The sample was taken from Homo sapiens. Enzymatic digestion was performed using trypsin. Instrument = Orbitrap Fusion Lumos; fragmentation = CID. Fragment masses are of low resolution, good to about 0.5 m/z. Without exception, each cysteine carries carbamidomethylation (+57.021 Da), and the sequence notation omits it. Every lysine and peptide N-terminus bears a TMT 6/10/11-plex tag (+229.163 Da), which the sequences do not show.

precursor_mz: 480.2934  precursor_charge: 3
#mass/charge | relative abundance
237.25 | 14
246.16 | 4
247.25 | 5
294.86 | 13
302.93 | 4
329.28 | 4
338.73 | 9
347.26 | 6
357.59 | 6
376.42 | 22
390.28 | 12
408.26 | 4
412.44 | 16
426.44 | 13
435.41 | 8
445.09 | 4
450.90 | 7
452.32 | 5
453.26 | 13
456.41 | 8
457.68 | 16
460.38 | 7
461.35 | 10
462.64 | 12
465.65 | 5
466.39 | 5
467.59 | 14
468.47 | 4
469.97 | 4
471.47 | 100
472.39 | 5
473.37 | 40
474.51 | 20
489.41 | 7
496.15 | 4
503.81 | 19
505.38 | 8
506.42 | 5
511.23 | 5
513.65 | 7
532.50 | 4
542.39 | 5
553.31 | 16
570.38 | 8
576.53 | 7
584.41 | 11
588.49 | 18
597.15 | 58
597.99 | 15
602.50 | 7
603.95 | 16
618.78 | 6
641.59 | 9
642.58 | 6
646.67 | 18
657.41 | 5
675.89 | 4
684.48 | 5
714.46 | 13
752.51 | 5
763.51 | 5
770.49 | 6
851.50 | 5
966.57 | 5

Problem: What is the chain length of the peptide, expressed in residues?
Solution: 10 residues.

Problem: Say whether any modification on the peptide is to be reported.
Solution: No modifications to list.

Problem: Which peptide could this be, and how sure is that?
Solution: ASLSPPSPPK, 0.99

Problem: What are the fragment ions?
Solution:
ion	m/z
y2++	237.25
b4++	294.86
y1	376.42
y6++ or b7-H2O++	426.44
b7++	435.41
y2-NH3	456.41
y7++	469.97
y2	473.37
b9++	532.50
b4	588.49
y4	657.41
b8	966.57

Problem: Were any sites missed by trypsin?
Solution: No, none.

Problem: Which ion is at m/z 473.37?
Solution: That peak, m/z 473.37, is y2: the last 2 residues (PK), charge 1+.